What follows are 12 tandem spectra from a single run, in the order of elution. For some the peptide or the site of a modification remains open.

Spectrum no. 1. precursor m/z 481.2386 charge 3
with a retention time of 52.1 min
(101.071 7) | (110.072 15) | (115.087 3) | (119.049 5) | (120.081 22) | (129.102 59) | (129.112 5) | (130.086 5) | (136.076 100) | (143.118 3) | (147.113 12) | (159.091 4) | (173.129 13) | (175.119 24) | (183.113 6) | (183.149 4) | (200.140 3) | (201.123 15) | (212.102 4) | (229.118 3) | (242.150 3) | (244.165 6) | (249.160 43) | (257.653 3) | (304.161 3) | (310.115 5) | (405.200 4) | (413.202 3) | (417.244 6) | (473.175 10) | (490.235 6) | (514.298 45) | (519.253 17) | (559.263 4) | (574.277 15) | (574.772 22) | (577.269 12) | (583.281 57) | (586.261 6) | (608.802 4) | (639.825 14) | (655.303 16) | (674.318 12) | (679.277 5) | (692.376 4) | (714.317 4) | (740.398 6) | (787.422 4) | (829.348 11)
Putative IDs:
  YIQVEIPSGSGNR with a sodium ion in place of a proton (+21.982 Da) (unlocalised) (0.90)
Protein match: Endolytic murein transglycosylase (mltG, A0AAX1K374); Protein's organism: Streptococcus mutans; Observed mass: 1440.694 Da
Peak assignments: immonium Q = 101.071, immonium R = 129.112, immonium Y = 136.076, y1 = 175.119, internal-IQ = 242.150, a2 = 249.160, y5 = 490.235, y10++ = 519.253, y6-H2O = 559.263, y11-H2O++ = 574.277, y11-NH3++ = 574.772, y6 = 577.269, y11++ = 583.281, y12++ = 639.825, b5 = 655.303, y7 = 674.318

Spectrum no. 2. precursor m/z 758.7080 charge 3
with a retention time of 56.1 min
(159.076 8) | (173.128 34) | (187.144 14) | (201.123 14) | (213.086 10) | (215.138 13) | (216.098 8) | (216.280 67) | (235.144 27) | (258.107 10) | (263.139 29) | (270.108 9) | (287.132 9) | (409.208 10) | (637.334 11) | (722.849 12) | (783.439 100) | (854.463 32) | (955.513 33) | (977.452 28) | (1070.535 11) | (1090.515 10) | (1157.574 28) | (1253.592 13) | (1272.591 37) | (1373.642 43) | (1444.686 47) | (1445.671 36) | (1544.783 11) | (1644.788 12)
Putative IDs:
  ASQETITVATDSDTAPFTYKK (0.99)
Precursor mass error: -1.8 ppm; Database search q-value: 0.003; Protein match: Transporter substrate-binding domain-containing protein (IGS65_005615, A0AAX1JZT6); Protein's organism: Streptococcus mutans; Observed mass: 2273.102 Da; Termini: one end was not made by the enzyme
Peak assignments: b2 = 159.076, internal-TV-CO = 173.128, internal-TI-CO = 187.144, internal-TV = 201.123, internal-TI = 215.138, internal-SQ = 216.098, internal-QE = 258.107, b3-NH3 = 270.108, b3 = 287.132, y13++ = 722.849, y6 = 783.439, y7 = 854.463, y8 = 955.513, y9 = 1070.535, y10 = 1157.574, y11 = 1272.591, y12 = 1373.642, y13 = 1444.686, y15 = 1644.788

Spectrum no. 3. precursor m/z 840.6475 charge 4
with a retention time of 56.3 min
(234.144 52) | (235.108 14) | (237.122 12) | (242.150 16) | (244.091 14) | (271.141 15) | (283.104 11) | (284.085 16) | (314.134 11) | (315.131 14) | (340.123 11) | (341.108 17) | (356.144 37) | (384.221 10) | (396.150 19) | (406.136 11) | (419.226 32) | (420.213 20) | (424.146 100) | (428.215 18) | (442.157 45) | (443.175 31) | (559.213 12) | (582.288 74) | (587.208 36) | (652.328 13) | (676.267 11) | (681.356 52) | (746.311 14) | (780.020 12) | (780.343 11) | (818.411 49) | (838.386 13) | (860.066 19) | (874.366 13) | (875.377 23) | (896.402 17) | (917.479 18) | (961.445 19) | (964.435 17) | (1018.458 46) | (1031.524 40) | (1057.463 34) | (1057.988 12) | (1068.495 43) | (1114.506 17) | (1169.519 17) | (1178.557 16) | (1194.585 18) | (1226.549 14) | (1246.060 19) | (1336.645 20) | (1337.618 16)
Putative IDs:
  QGDGTYAAQIQLADHN(+0.98)GETGHYNVHVYGQSK (0.85)
  other (0.15)
Precursor mass error: +11.0 ppm; Observed mass: 3358.561 Da
Peak assignments: y2 = 234.144, internal-YA = 235.108, internal-QI = 242.150, internal-AAQ = 271.141, b3-H2O = 283.104, b3-NH3 = 284.085, b4-H2O = 340.123, b4-NH3 = 341.108, internal-AAQI = 384.221, y4 = 419.226, internal-QLAD = 428.215, b5-NH3 = 442.157, y5 = 582.288, y6 = 681.356, b8-H2O = 746.311, y7 = 818.411, y15++ = 838.386, b9-H2O = 874.366, y8 = 917.479, y17++ = 964.435, y9 = 1031.524, y19++ = 1057.463, y21-NH3++ = 1169.519, y10 = 1194.585

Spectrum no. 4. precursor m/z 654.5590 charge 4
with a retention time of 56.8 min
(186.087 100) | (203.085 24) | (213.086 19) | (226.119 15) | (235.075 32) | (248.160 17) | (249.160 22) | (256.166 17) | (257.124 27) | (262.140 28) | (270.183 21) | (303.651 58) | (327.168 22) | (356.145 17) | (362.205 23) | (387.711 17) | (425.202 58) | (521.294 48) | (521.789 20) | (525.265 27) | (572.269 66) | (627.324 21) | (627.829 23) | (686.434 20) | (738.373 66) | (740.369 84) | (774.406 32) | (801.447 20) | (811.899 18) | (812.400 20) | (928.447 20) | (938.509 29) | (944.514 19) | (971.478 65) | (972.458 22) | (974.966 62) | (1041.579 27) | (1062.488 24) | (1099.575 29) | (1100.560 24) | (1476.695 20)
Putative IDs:
  NAASM(+15.99)SSPTQFNFDKGDKVFYDK isolated at M+2 (0.90)
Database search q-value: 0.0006; Observed mass: 2614.207 Da (M+2 peak)
Peak assignments: b2 = 186.087, internal-SM(+15.99) = 235.075, b3 = 257.124, y2 = 262.140, y5-H2O++ = 327.168, y3 = 425.202, y4 = 572.269, y12++ = 738.373, y13++ = 811.899, y13++ M+1 = 812.400, y8 = 971.478, y16++ = 974.966, y9 = 1099.575

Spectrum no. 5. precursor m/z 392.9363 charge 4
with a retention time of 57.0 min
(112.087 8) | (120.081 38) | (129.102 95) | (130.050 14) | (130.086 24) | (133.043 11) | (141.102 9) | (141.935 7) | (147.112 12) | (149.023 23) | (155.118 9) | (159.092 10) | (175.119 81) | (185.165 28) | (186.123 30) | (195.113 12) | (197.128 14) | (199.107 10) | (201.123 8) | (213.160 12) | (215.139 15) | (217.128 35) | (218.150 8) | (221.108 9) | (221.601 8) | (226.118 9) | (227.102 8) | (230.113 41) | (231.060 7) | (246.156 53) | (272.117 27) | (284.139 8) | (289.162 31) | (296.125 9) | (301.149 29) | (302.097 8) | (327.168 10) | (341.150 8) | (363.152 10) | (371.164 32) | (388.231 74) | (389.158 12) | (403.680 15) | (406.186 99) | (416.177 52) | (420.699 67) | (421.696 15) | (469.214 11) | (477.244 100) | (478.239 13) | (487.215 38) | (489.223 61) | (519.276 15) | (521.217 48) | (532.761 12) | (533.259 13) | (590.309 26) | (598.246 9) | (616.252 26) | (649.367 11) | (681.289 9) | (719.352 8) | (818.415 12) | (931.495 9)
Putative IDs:
  GKDDAELVEALC(+57.02)AR, carrying a sodium ion in place of a proton (+21.982 Da) at an undetermined site (0.90)
Protein match: Aldehyde-alcohol dehydrogenase (adhE, A0AAX1K2M4); Protein's organism: Streptococcus mutans; Observed mass: 1567.716 Da
Peak assignments: immonium R-NH3 = 112.087, immonium C(cam) = 133.043, y1 = 175.119, internal-LV-CO = 185.165, b2 = 186.123, internal-LV = 213.160, internal-DD = 231.060, y2 = 246.156, b3 = 301.149, internal-DDA = 302.097, y6++ = 371.164, y3-NH3 = 389.158, y3 = 406.186, b4 = 416.177, y7++ = 420.699, y8++ = 477.244, b5 = 487.215, y4 = 519.276, y9-H2O++ = 532.761, y9-NH3++ = 533.259, y5 = 590.309, b6-H2O = 598.246, b6 = 616.252

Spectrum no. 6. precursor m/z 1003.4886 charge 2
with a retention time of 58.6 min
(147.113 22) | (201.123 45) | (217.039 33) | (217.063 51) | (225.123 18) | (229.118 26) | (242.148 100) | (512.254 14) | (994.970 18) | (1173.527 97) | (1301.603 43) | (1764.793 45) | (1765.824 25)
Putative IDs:
  IQYGGSVKPENVAEYMAK with a sodium ion in place of a proton (+21.982 Da) (unlocalised) (0.40)
  other (0.60)
Observed mass: 2004.963 Da
Peak assignments: y1 = 147.113, y2-NH3 = 201.123, b2-NH3 = 225.123, b2 = 242.148, y4 = 512.254, p-NH3++ = 994.970, y10 = 1173.527, y11 = 1301.603, y16 = 1764.793

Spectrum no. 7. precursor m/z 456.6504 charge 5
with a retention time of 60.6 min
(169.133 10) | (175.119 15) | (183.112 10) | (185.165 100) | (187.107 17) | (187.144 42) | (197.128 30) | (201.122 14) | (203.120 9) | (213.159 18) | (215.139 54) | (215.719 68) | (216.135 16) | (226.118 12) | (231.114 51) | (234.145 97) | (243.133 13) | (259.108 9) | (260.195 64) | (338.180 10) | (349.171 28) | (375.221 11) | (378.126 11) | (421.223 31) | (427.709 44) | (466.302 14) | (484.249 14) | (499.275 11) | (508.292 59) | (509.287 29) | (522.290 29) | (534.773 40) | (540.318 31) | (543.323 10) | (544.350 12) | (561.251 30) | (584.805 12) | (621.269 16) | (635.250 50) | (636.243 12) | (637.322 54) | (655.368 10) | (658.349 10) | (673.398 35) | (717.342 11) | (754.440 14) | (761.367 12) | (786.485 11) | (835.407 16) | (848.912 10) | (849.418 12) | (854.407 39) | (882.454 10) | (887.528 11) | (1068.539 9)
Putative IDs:
  VIEIKIEGTEVTLHRPN(+0.98)DSK (0.90)
Precursor mass error: -0.6 ppm; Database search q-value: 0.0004; Protein match: Large ribosomal subunit protein uL6 (rplF, Q8DS28); Protein's organism: Streptococcus mutans; Observed mass: 2278.216 Da
Peak assignments: a2 = 185.165, b2 = 213.159, y2-H2O = 216.135, y2 = 234.145, y3 = 349.171, y7++ = 427.709, y8++ = 484.249, y9++ = 534.773, y5 = 561.251, y6 = 717.342, y7 = 854.407, y9 = 1068.539

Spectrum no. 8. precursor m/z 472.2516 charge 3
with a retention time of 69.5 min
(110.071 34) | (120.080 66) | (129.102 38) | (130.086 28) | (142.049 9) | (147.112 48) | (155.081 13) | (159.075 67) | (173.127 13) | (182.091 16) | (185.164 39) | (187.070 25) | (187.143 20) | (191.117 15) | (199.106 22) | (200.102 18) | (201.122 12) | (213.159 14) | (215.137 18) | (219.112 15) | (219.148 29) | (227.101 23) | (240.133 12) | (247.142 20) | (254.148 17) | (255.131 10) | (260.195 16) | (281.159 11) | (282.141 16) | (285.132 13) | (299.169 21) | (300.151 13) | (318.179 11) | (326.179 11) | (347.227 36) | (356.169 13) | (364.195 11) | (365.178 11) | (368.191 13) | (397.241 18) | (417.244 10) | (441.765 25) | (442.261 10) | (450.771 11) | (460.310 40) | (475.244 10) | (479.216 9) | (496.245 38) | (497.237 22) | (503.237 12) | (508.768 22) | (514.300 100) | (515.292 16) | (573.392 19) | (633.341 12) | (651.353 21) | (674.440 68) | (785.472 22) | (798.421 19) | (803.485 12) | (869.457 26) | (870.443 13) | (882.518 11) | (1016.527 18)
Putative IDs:
  N(+0.98)AIVFAFHPAAQK (0.95)
Precursor mass error: -5.3 ppm; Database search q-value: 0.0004; Protein match: Aldehyde-alcohol dehydrogenase (adhE, A0AAX1K2M4); Protein's organism: Streptococcus mutans; Observed mass: 1413.733 Da
Peak assignments: immonium H = 110.071, immonium F = 120.080, y1-H2O = 129.102, y1-NH3 = 130.086, y1 = 147.112, a2 = 159.075, b2 = 187.070, internal-PAA = 240.133, b3-H2O = 282.141, b3 = 300.151, internal-VFA = 318.179, y6++ = 326.179, internal-AFH = 356.169, internal-PAAQ = 368.191, y4 = 417.244, internal-FAFH = 503.237, y9++ = 508.768, y5 = 514.300, y6 = 651.353, y7 = 798.421, y8 = 869.457, y9 = 1016.527

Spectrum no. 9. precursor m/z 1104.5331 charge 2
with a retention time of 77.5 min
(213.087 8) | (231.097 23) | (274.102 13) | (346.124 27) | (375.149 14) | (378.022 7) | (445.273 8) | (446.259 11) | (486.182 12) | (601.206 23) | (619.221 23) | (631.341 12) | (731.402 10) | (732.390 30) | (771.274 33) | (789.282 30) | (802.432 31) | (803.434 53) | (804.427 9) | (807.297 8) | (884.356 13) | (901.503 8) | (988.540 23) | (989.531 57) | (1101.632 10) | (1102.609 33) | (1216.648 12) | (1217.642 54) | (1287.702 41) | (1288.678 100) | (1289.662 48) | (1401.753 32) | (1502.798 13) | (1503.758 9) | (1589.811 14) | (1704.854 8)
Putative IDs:
  SGETEDSTIADISVATNAGQ(+0.98)IK (0.55)
  SGETEDSTIADISVATN(+0.98)AGQIK (0.40)
Protein match: Enolase (eno, Q8DTS9); Protein's organism: Streptococcus mutans; Observed mass: 2207.052 Da
Peak assignments for the first candidate: internal-ET-H2O = 213.087, internal-ET = 231.097, b3 = 274.102, internal-TED = 346.124, b4 = 375.149, y4 = 446.259, b5-H2O = 486.182, b6-H2O = 601.206, b6 = 619.221, y6 = 631.341, y7 = 732.390, b8-H2O = 789.282, y8 = 803.434, b8 = 807.297, y10 = 989.531, y11 = 1102.609, y12 = 1217.642, y13 = 1288.678, y14 = 1401.753, y15 = 1502.798, y16 = 1589.811, y17 = 1704.854

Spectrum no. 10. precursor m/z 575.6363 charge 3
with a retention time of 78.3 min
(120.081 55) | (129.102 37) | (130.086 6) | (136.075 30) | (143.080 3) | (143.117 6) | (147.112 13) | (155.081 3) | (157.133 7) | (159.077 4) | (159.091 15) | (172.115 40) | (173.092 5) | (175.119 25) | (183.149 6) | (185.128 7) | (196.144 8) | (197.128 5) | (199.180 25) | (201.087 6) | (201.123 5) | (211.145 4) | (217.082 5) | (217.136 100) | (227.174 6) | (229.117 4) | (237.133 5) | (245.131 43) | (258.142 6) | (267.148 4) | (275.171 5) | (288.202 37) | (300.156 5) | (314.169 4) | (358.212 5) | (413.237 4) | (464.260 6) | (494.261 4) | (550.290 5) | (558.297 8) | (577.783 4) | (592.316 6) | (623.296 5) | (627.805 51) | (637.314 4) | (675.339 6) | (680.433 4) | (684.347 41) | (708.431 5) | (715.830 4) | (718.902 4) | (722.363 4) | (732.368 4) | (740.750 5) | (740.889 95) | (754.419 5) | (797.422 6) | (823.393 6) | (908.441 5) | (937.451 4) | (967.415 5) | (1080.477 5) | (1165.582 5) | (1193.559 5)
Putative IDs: not identified
Observed mass: 1723.887 Da

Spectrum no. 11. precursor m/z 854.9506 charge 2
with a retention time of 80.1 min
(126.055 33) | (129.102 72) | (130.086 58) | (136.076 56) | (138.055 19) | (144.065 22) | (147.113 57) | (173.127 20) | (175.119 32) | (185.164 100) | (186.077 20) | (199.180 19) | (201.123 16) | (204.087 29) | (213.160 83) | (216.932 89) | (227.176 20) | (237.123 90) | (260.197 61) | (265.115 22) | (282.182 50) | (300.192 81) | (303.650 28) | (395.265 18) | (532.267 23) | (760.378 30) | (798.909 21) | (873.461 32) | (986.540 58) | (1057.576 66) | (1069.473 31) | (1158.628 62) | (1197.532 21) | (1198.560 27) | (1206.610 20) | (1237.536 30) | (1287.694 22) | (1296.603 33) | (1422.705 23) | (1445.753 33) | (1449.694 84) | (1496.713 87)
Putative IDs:
  IVSLVQNGEMINELK with a sodium ion in place of a proton (+21.982 Da) (unlocalised) (0.90)
Protein match: Transporter substrate-binding domain-containing protein (IGS65_004050, A0AAX1K4K2); Protein's organism: Streptococcus mutans; Observed mass: 1707.887 Da
Peak assignments: y1-H2O = 129.102, y1-NH3 = 130.086, y1 = 147.113, internal-SL-CO = 173.127, a2 = 185.164, internal-SL = 201.123, b2 = 213.160, y2 = 260.197, b3-H2O = 282.182, b3 = 300.192, b4-H2O = 395.265, y10 = 1197.532, b11 = 1206.610, y11 = 1296.603, b13 = 1449.694, y13 = 1496.713

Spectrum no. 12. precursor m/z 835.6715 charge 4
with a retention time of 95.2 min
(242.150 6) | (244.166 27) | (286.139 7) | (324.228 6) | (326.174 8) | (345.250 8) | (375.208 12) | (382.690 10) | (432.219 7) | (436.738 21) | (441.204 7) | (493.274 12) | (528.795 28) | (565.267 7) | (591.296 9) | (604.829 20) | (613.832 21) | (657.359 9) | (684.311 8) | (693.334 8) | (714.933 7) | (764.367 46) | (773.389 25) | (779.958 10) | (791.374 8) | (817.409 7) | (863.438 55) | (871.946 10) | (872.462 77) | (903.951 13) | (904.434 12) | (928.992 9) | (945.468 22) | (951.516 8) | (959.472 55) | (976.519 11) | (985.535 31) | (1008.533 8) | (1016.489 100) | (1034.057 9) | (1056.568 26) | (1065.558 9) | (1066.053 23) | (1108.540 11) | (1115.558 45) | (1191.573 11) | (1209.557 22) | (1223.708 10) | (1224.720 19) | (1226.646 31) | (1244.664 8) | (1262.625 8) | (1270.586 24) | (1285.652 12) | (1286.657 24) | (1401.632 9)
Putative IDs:
  KTPEVDQFYTPLLSSTM(+15.99)VSDELERPN(+0.98)VVK (0.80)
  other (0.20)
Observed mass: 3338.657 Da
Peak assignments: y3 = 345.250, y14++ = 817.409, y16++ = 904.434, b8 = 945.468, y19-CH4SO++ = 1034.057, y19++ = 1066.053, b9 = 1108.540, b10-H2O = 1191.573, y22-H2O++ = 1262.625, y11 = 1286.657

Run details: The origin of the sample is Streptococcus mutans serotype C. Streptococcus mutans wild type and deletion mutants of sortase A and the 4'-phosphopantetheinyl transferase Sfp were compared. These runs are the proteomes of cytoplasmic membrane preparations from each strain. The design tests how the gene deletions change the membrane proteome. Conditions of this sample: material: cytoplasmic membrane; medium: Terleckyj defined medium; genotype: srtA deletion. The enzyme used for digestion was trypsin. Spectrometer: Q Exactive HF.